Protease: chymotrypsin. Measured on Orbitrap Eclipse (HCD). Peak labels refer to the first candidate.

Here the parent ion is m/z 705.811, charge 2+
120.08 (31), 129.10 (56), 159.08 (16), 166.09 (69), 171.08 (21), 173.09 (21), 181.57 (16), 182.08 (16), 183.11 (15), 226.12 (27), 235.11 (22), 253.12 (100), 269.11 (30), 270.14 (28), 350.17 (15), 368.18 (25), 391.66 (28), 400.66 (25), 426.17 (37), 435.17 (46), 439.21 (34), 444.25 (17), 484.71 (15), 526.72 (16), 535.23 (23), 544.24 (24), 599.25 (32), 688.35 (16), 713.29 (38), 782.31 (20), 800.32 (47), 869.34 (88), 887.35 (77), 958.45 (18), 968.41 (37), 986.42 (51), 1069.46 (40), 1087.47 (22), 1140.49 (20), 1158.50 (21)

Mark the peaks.
y1 = 166.09 | y2 = 253.12 | b2 = 269.11 | b3 = 368.18 | b4 = 439.21 | b5 = 599.25 | b6 = 713.29 | b7 = 800.32 | b7++ = 400.66 | b8 = 887.35 | b9 = 986.42 | b10 = 1087.47 | b10++ = 544.24 | b11 = 1158.50 | y2-H2O = 235.11 | b3-H2O = 350.17 | b7-H2O = 782.31 | b7-H2O++ = 391.66 | b8-H2O = 869.34 | b8-H2O++ = 435.17 | b9-H2O = 968.41 | b9-H2O++ = 484.71 | b10-H2O = 1069.46 | b10-H2O++ = 535.23 | b11-H2O = 1140.49 | internal AS = 159.08 | internal TA = 173.09 | imm. F = 120.08

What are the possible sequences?
1) HMVAC(+57.02)NSSVTASF: 99%

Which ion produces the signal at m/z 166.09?
The annotation at m/z 166.09 is y1, which stands for the last residue (F), charge 1+.